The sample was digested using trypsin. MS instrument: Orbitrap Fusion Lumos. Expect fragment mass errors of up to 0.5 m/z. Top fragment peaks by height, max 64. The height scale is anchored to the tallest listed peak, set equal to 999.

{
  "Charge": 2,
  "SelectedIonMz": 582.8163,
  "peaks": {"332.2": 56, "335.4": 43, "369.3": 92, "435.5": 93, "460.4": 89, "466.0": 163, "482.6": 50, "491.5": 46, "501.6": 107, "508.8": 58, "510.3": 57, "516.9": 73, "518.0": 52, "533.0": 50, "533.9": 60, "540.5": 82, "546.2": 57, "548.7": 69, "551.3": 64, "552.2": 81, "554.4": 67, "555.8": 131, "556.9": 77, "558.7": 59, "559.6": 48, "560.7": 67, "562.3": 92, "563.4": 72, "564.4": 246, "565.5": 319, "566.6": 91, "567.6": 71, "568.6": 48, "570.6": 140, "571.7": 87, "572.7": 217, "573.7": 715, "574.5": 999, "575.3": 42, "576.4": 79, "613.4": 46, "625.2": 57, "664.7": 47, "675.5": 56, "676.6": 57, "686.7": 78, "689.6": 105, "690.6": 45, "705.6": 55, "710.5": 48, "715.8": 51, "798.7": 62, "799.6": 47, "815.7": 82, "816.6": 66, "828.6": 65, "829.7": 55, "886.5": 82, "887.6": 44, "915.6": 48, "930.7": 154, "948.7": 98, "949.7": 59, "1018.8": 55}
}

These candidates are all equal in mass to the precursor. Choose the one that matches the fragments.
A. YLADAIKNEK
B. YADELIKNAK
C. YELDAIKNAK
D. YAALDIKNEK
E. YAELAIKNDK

B; YADELIKNAK. For the b and y ions, the match counts are 5 for A, 11 for B, 7 for C, 7 for D and 6 for E.

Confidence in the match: 0.99
Ions assigned: y4 at 460.4, y9++ at 501.6, a5 at 564.4, y5 at 573.7, y6 at 686.7, b6 at 705.6, y7-NH3 at 798.7, y7 at 815.7, y8 at 930.7, b9 at 1018.8